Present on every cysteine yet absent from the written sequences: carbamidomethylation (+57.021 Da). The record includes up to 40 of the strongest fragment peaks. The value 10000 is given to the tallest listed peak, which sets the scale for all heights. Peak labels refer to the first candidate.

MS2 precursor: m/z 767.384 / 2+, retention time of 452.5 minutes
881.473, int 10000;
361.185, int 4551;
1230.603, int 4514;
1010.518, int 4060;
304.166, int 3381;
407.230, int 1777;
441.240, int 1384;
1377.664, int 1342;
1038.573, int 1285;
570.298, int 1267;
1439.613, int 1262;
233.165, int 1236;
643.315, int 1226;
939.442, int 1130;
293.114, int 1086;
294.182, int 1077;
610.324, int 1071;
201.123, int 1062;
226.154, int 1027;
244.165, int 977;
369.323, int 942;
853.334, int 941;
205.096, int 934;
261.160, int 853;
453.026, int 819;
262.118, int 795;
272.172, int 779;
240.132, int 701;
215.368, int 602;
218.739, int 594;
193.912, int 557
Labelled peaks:
- 244.165: y2 +PK
- 407.230: y3 +Y
- 570.298: y4 +Y
- 881.473: y7 +PTI
- 441.240: y7++
- 1010.518: y8 +E
- 1230.603: y10 +GY
- 1377.664: y11 +F
- 304.166: b2 +(carb)-LF
- 361.185: b3 +G
- 226.154: y2-H2O
- 205.096: internal FG
- 293.114: internal YE
Proposed sequence: (carb)-LFGYEPTIYYPK (almost certain, 99%)
Calculated mass: 1532.7551 Da; Backbone bonds with an ion: 8 of 11; Protein: NAD(P)H-hydrate epimerase (NAXE, Q8NCW5)

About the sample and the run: Sample organism: Homo sapiens. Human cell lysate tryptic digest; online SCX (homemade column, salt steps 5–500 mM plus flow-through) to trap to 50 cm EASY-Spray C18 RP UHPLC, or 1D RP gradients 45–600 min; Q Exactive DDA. Sample details: material: cell lysate tryptic digest; method: 1D RP UHPLC-MS/MS, 600 min gradient. Proteolytic enzyme: trypsin. Note that fragmentation was by HCD.